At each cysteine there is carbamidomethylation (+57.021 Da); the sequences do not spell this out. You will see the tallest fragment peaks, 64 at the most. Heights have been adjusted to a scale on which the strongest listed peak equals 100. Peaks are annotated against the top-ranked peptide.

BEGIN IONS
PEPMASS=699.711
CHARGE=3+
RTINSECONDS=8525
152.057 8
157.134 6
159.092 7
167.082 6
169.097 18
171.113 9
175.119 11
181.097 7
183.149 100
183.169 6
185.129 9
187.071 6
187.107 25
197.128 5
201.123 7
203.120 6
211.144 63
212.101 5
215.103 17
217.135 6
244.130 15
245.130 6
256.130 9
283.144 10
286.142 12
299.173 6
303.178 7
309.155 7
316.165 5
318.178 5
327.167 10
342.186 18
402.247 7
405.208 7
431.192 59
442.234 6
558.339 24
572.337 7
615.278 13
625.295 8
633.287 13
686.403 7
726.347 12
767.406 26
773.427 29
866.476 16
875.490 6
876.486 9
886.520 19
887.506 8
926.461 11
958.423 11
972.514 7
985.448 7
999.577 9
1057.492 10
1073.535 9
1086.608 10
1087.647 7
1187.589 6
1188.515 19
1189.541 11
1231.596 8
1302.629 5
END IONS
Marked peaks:
- 175.119: y1 +R
- 303.178: y2 +Q
- 402.247: y3 +V
- 558.339: y5 +GV
- 686.403: y6 +Q
- 773.427: y7 +S
- 886.520: y8 +L
- 215.103: b2 +DV
- 286.142: b3 +A
- 985.448: b9
- 187.107: a2
Rank 1: DVALEQAEELLLSQGVVQR
Match confidence: high, 99%
Chemical formula: C90H153N25O32; Calculated monoisotopic mass: 2096.1113 Da; Neutral mass: 2096.111 Da

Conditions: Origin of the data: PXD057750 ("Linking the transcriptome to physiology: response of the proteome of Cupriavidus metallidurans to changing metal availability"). The sample was prepared from Cupriavidus metallidurans CH34. Conditions of this sample: medium: Tris-buffered mineral salt medium with sodium gluconate. Digestion was done with trypsin. Setup: Orbitrap Exploris 480, HCD.